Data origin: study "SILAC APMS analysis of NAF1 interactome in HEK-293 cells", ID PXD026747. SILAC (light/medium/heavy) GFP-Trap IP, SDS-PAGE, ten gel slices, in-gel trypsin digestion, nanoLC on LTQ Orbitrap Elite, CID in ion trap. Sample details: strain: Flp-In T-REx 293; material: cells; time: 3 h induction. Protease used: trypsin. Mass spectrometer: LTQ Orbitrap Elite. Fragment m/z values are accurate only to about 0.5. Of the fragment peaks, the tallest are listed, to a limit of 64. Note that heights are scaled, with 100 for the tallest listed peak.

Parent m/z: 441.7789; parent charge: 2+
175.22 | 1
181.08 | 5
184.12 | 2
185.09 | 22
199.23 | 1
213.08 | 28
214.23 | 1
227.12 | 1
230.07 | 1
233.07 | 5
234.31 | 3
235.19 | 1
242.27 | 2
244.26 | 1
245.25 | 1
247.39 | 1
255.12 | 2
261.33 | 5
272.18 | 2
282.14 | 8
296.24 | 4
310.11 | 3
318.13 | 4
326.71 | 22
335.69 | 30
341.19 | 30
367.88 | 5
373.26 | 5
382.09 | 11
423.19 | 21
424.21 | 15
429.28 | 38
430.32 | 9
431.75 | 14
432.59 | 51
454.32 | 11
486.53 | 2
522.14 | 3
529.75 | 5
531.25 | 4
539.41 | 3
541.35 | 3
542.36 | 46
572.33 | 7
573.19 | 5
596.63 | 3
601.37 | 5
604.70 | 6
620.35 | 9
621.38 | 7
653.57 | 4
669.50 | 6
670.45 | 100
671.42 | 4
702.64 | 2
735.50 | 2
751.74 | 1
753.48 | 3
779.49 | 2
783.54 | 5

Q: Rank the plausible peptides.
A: VLQLFTR[Label:13C(6)]
Certainty: very strong, 99%

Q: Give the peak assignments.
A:
670.45,y5
432.59,precursor-18^2
542.36,y4
429.28,y3
335.69,y5^2
341.19,b3
213.08,b2
326.71,y5-18^2
185.09,a2
454.32,b4
430.32,y3+i
282.14,y2
601.37,b5
783.54,y6
181.08,y1
671.42,y5+i

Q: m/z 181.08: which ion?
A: m/z 181.08 is labelled y1, which refers to the last residue (R), charge 1+.

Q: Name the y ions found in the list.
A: y1, y2, y3, y4, y5 and y6.

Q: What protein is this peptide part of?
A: Condensin complex subunit 1 (NCAPD2, Q15021), residues 384 to 390.